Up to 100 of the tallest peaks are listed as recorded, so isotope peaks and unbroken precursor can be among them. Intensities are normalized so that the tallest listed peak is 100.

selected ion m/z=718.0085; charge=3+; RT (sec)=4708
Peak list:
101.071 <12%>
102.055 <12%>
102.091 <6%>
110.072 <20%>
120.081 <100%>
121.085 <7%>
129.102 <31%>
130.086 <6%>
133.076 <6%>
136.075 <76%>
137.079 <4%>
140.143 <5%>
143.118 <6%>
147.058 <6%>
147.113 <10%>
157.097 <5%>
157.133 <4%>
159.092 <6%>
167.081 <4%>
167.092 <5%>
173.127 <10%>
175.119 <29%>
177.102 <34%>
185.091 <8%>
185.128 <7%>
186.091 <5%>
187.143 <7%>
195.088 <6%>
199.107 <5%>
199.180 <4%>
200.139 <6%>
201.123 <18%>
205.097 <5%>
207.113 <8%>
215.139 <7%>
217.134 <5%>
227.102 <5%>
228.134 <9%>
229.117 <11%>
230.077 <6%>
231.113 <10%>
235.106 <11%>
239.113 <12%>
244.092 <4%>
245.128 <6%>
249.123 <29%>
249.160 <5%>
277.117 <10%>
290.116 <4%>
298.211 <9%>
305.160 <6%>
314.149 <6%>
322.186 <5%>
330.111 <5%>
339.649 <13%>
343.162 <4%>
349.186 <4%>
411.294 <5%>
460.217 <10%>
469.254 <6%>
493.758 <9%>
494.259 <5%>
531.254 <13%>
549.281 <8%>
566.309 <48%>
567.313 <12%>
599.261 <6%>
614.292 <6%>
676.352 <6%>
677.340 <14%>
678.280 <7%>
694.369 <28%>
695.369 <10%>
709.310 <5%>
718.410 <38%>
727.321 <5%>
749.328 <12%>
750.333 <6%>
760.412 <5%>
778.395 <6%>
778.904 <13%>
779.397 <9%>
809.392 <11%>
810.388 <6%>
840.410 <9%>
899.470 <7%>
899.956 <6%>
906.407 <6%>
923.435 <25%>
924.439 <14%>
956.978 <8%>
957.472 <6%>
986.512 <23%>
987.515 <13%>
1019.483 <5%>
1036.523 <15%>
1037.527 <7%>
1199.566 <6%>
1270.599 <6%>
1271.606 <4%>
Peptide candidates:
#1 GFPSFQAM[+15.9949]AYLNDQPFFR (fairly confident, 90%)
Mods: oxidation on M8 | Formula: C101H138N24O27S | Measured neutral mass: 2151.004 Da | Order taken from the database: G1-F2, P3-A9
Fragment ions: 175.12 = y1, 322.19 = y2, 469.25 = y3, 566.31 = y4, 694.37 = y5, 809.39 = y6, 923.44 = y7, 1036.52 = y8, 1199.57 = y9, 205.10 = b2, 305.16 = y2-NH3, 549.28 = y4-NH3, 677.34 = y5-NH3, 906.41 = y7-NH3, 1019.48 = y8-NH3, 177.10 = a2, 157.10 = PS-CO internal, 167.08 = PS-H2O internal, 185.09 = PS internal, 200.14 = LN-CO internal, 207.11 = SF-CO internal, 217.13 = FP-CO internal, 228.13 = LN internal, 230.08 = ND internal, 235.11 = SF internal, 244.09 = DQ internal, 245.13 = FP internal, 290.12 = AM[+15.9949]A internal, 343.16 = LND internal, 460.22 = PSFQ internal, 531.25 = PSFQA internal, 101.07 = imm(Q), 120.08 = imm(F), 136.08 = imm(Y), 121.09 = imm(F) isotope, 137.08 = imm(Y) isotope, 567.31 = y4 isotope, 695.37 = y5 isotope, 810.39 = y6 isotope, 924.44 = y7 isotope, 1037.53 = y8 isotope

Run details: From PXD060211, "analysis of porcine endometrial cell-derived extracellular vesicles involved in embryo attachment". Organism(s): Sus scrofa domesticus. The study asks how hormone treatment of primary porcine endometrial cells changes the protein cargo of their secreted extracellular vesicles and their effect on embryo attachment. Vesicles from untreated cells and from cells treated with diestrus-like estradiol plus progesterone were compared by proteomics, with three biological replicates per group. Experimental condition: strain: primary endometrial cells; material: extracellular vesicles from cell culture medium; medium: DMEM without fetal bovine serum. Proteins were proteolysed with trypsin. Measured on Q Exactive.